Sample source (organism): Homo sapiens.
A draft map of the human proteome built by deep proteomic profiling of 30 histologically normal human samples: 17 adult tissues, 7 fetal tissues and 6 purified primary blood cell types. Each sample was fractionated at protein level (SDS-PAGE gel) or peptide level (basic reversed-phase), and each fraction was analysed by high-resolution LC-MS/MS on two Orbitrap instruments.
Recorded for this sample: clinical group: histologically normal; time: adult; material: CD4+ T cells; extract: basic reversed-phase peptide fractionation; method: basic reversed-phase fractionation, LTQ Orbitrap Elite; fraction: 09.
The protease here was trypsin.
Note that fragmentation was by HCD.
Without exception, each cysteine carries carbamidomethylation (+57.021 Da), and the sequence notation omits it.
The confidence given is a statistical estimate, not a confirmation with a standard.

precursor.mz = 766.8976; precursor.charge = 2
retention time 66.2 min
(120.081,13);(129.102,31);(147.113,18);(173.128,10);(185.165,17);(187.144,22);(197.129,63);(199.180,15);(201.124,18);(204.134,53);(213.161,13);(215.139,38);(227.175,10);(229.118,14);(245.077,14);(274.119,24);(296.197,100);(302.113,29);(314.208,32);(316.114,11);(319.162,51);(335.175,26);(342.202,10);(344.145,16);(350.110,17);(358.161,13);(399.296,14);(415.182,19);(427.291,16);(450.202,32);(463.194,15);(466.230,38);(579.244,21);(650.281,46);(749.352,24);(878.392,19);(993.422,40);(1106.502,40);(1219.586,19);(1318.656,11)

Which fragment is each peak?
147.11  y1
204.13  y2
335.18  y3
450.20  y4
579.24  y5
650.28  y6
749.35  y7
878.39  y8
993.42  y9
1106.50  y10
1219.59  y11
1318.66  y12
215.14  b2
314.21  b3
427.29  b4
129.10  y1-H2O
197.13  b2-H2O
296.20  b3-H2O
187.14  a2
399.30  a4
173.13  int TV-CO
185.17  int VL-CO
199.18  int LL-CO
201.12  int TV
213.16  int VL
227.18  int LL
229.12  int LD
245.08  int DE
316.11  int AED
342.20  int LLD
344.15  int DEV
358.16  int LDE
415.18  int DEVA

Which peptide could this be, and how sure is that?
ITVLLDEVAEDMGK (confidence 99%)